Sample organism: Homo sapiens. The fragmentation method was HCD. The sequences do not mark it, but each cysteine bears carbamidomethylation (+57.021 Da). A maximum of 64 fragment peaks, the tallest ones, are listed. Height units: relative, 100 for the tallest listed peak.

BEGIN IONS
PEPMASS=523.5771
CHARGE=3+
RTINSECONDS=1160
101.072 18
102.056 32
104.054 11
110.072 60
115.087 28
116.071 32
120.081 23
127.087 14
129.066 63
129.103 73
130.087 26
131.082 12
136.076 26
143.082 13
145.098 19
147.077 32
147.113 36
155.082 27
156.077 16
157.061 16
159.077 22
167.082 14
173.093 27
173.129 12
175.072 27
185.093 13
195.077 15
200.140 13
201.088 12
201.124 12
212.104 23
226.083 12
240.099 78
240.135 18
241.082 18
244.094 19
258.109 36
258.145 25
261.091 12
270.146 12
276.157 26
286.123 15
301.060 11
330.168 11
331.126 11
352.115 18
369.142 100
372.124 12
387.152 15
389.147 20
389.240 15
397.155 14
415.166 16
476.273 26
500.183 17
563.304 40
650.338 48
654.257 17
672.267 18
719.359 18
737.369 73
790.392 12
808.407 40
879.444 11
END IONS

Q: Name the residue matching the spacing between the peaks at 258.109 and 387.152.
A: The spacing comes out at 129.043. That corresponds to glutamate (E), residue mass 129.043.

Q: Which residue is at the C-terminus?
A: K (lysine).

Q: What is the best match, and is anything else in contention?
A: EQEMATAASSSSLEK
Confidence: 0.99

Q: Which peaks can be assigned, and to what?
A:
y1 +K: 147.113
y2 +E: 276.157
y3 +L: 389.240
y4 +S: 476.273
y5 +S: 563.304
y6 +S: 650.338
y7 +S: 737.369
y8 +A: 808.407
y9 +A: 879.444
b2 +EQ: 258.109
b3 +E: 387.152
y1-H2O: 129.103
y1-NH3: 130.087
y2-H2O: 258.145
y7-H2O: 719.359
y8-H2O: 790.392
b2-H2O: 240.099
b2-NH3: 241.082
b3-H2O: 369.142
b4-H2O: 500.183
b6-H2O: 672.267
a1: 102.056
int AA-CO: 115.087
int AS-CO: 131.082
int AA: 143.082
int AT-CO: 145.098
int SS-CO: 147.077
int AT-H2O: 155.082
int SS-H2O: 157.061
int AS: 159.077
int AT: 173.093
int SL-CO: 173.129
int SS: 175.072
int SL: 201.124
int EM: 261.091
int SLE: 330.168
int QEM: 389.147
imm(Q): 101.072
imm(M): 104.054

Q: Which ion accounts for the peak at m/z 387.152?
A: Ion b3 is the peak at m/z 387.152: the first 3 residues (EQE), charge 1+.